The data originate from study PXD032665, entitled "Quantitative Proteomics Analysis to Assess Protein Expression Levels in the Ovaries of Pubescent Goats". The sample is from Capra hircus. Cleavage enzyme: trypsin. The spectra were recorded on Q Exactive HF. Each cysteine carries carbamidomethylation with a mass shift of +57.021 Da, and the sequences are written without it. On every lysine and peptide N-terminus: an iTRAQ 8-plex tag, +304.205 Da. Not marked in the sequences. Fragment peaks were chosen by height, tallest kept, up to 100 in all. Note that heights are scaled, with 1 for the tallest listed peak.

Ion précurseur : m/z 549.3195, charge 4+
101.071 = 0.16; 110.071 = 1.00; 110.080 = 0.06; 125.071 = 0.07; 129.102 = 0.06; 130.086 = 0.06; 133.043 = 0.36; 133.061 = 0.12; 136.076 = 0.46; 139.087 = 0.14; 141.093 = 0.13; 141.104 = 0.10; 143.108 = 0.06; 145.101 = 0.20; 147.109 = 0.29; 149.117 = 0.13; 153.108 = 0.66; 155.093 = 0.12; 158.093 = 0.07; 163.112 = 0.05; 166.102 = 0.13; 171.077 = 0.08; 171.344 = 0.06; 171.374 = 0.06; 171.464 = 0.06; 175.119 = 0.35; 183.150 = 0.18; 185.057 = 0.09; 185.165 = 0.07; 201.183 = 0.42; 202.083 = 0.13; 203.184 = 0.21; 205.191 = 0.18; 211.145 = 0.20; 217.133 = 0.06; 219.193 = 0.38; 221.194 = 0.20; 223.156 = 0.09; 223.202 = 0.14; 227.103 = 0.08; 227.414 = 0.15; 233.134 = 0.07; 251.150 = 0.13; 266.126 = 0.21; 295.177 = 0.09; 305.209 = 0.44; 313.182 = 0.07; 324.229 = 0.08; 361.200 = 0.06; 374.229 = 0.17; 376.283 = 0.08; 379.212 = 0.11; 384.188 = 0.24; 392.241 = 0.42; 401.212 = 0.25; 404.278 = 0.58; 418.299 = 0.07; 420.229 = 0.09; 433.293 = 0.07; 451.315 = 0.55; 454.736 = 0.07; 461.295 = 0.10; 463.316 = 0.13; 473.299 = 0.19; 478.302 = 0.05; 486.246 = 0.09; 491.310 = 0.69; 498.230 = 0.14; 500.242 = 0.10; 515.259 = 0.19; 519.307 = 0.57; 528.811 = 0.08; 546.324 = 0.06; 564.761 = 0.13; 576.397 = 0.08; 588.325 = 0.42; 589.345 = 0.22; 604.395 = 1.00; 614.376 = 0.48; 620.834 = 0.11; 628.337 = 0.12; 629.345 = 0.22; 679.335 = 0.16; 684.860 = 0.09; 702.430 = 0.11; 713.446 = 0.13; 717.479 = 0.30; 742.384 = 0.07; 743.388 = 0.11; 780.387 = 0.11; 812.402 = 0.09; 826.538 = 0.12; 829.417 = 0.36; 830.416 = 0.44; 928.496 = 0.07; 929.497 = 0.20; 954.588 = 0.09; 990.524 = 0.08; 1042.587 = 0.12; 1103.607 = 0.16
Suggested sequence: VDCTPLLHQLVYK 0.99
Elemental formula: C86[13C]14H164N24[15N]2O26S | Monoisotopic mass: 2193.2441 Da | Precursor mass error: +2.2 ppm | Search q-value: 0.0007 | Precursor neutral mass: 2193.249 Da | Stretches of unproven order: P5-L6
Fragment ions:
ion	m/z
imm Q	101.071
imm H	110.071
imm C(cam)	133.043
imm Y	136.076
intact tag	305.209
int. PLL	324.229
a1	376.283
b1	404.278
y1	451.315
a2	491.310
b2	519.307
y6 2+	546.324
int. PLLHQ	589.345
y2	614.376
b8 2+	620.834
b3	679.335
b9 2+	684.860
int. PLLHQL	702.430
y3	713.446
b4	780.387
y4	826.538
y5	954.588
b6	990.524
b7	1103.607